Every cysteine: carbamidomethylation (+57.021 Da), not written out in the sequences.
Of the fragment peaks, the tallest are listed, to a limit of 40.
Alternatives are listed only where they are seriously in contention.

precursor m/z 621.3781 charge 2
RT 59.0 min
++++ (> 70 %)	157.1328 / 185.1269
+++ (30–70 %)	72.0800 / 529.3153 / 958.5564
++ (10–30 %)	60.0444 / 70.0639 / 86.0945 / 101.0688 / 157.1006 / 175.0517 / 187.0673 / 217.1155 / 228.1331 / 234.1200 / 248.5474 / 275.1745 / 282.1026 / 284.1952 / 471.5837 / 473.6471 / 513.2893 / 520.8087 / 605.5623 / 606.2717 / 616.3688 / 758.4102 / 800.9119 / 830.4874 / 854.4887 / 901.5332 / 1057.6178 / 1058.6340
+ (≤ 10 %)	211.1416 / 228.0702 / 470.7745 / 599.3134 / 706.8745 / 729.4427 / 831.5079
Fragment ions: 275.1745 y2; 616.3688 y5; 729.4427 y6; 830.4874 y7; 901.5332 y8; 958.5564 y9; 1057.6178 y10; 529.3153 y10++; 185.1269 b2; 284.1952 b3; 854.4887 b9; 470.7745 y9-H2O++; 520.8087 y10-NH3++; 157.1328 a2; 228.1331 int(VGA); 72.0800 imm V; 86.0945 imm L/I; 101.0688 imm Q
Ranking: {"AIVGATLEVIQK": "99%"}
Molecular formula: C56H100N14O17 | Precursor mass error: +2.1 ppm | Explained intensity: 65% | Bond coverage: 8 of 11 | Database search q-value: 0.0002 | Precursor neutral mass: 1240.742 Da | Residues the ladder does not order: A1-I2, E8-V9, Q11-K12

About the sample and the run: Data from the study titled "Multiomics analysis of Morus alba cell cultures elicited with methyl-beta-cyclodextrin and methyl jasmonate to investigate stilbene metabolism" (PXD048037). Organism: Morus alba. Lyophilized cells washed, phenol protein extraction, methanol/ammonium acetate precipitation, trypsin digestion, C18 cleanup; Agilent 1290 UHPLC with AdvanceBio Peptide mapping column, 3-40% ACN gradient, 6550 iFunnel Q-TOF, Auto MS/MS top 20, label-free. Experimental condition: material: suspension culture cells; extract: total protein, phenol extraction, tryptic digest; time: 48 h. Enzyme: trypsin. Precursors were fragmented using CID; instrument: 6550 iFunnel Q-TOF LC/MS.